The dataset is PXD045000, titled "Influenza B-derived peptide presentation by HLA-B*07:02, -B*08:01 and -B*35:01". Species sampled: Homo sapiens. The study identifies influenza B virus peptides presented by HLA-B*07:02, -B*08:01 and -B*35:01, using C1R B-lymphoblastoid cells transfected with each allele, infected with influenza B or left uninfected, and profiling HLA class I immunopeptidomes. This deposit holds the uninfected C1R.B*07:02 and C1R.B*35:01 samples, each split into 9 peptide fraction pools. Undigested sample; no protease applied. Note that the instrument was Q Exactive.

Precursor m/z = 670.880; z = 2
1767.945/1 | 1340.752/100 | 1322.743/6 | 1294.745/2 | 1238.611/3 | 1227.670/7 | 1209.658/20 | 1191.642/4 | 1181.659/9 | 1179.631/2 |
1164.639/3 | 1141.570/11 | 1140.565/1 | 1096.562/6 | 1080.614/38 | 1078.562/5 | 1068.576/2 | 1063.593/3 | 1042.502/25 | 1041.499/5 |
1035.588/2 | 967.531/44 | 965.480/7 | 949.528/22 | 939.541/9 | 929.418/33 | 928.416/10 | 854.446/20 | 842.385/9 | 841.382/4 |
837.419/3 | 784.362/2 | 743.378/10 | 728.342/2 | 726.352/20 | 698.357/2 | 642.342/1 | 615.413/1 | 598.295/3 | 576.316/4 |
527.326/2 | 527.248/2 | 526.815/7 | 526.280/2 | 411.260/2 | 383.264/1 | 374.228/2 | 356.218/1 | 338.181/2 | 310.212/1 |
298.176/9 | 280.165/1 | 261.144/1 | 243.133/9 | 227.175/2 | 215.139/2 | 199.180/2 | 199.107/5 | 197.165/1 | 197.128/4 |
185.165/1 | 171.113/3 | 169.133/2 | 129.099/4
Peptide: SPRGEAQKLLEL, confident, 99%
Matched intensity: 59%
Cleavages seen: 6 of 11
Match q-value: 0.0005
From protein: Msx2-interacting protein (SPEN, Q96T58)
Position in protein: 1857-1868
Species: Homo sapiens
Observed mass: 1339.745 Da
Order not fixed by the main ion series: S1-A6
Assignments:
1767.945/1 "unassigned" | 1340.752/100 "p" | 1322.743/6 "unassigned" | 1294.745/2 "unassigned" | 1238.611/3 "unassigned" | 1227.670/7 "unassigned" | 1209.658/20 "b11" | 1191.642/4 "b11-H2O" | 1181.659/9 "a11" | 1179.631/2 "unassigned" |
1164.639/3 "unassigned" | 1141.570/11 "unassigned" | 1140.565/1 "unassigned" | 1096.562/6 "unassigned" | 1080.614/38 "b10" | 1078.562/5 "unassigned" | 1068.576/2 "unassigned" | 1063.593/3 "b10-NH3" | 1042.502/25 "unassigned" | 1041.499/5 "unassigned" |
1035.588/2 "unassigned" | 967.531/44 "b9" | 965.480/7 "unassigned" | 949.528/22 "b9-H2O" | 939.541/9 "a9" | 929.418/33 "unassigned" | 928.416/10 "unassigned" | 854.446/20 "b8" | 842.385/9 "unassigned" | 841.382/4 "unassigned" |
837.419/3 "b8-NH3" | 784.362/2 "unassigned" | 743.378/10 "unassigned" | 728.342/2 "unassigned" | 726.352/20 "b7" | 698.357/2 "a7" | 642.342/1 "unassigned" | 615.413/1 "y5" | 598.295/3 "b6" | 576.316/4 "unassigned" |
527.326/2 "unassigned" | 527.248/2 "unassigned" | 526.815/7 "unassigned" | 526.280/2 "unassigned" | 411.260/2 "unassigned" | 383.264/1 "unassigned" | 374.228/2 "y3" | 356.218/1 "y3-H2O" | 338.181/2 "unassigned" | 310.212/1 "unassigned" |
298.176/9 "unassigned" | 280.165/1 "unassigned" | 261.144/1 "y2" | 243.133/9 "y2-H2O" | 227.175/2 "unassigned" | 215.139/2 "unassigned" | 199.180/2 "unassigned" | 199.107/5 "unassigned" | 197.165/1 "unassigned" | 197.128/4 "unassigned" |
185.165/1 "unassigned" | 171.113/3 "unassigned" | 169.133/2 "unassigned" | 129.099/4 "unassigned"